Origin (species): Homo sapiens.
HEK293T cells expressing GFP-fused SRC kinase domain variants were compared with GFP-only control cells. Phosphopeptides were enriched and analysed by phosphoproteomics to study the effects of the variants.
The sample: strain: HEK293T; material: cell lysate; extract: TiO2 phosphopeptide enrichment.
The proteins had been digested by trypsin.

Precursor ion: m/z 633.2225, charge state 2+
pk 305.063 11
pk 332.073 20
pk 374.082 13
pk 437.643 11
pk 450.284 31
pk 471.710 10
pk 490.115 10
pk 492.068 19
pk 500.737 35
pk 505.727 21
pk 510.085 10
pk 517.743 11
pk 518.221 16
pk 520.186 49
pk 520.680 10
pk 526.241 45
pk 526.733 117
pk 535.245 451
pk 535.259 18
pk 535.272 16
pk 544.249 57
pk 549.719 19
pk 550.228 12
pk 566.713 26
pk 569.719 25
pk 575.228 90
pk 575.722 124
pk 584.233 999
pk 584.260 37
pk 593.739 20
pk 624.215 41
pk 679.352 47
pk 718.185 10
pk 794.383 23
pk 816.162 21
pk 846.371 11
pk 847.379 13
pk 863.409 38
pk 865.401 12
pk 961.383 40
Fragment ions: b2 (305.063); b3-H3PO4 (374.082); b7-H3PO4^2 (437.643); y3 (450.284); y8-H3PO4^2 (500.737); y8^2 (549.719); precursor-H3PO4^2 (584.233); precursor-H2O^2 (624.215); y5 (679.352); b6-H3PO4 (718.185); y6 (794.383); b6 (816.162); y7-H3PO4 (863.409); y7 (961.383)
Best match: S(ph)HS(ph)DNDRFK
How sure: 99%
Mods: phosphorylation on S1 and phosphorylation on S3; Chemical formula: C45H70N16O23P2; Precursor error: +2.3 ppm; Explained intensity: 52%; Bonds covered: 5 of 8; Protein match: Serine/arginine-rich splicing factor 10 (SRSF10, O75494); Residues: 158-166; Species: Homo sapiens; Precursor neutral mass: 1264.430 Da; Residues the ladder does not order: N5-D6, R7-K9